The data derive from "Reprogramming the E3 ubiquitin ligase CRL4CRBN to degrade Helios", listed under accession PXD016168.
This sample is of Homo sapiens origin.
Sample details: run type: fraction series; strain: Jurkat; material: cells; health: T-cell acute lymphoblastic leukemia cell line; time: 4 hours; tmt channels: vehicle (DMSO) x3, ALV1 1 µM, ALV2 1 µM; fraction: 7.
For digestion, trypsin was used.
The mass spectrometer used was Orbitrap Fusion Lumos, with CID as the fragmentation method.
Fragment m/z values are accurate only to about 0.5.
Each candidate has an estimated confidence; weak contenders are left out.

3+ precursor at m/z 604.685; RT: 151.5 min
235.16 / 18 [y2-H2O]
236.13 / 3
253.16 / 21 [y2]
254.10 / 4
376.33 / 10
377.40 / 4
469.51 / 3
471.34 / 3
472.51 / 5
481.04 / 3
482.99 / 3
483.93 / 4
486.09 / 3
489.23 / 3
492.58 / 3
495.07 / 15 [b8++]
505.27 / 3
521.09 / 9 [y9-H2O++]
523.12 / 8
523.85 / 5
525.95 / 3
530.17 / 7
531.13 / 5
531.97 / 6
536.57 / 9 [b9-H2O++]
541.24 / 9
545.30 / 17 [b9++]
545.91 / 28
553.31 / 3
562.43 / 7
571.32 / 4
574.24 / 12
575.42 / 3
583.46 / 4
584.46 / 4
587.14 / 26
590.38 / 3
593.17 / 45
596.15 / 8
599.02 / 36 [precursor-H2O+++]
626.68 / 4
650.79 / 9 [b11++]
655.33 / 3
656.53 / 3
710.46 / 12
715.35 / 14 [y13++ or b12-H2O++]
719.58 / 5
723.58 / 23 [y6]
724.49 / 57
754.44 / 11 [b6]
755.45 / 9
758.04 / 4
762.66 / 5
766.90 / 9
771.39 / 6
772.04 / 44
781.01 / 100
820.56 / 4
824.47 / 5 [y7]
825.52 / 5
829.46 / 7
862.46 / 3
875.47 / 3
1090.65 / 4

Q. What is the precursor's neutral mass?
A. Take the m/z, subtract 1.00728, multiply what remains by 3, and you get 1811.033 Da.

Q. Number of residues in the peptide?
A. 15 amino acid residues.

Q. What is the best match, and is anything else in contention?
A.
  [TMT6plex]-GPILGSPHTPLFLPH: 0.99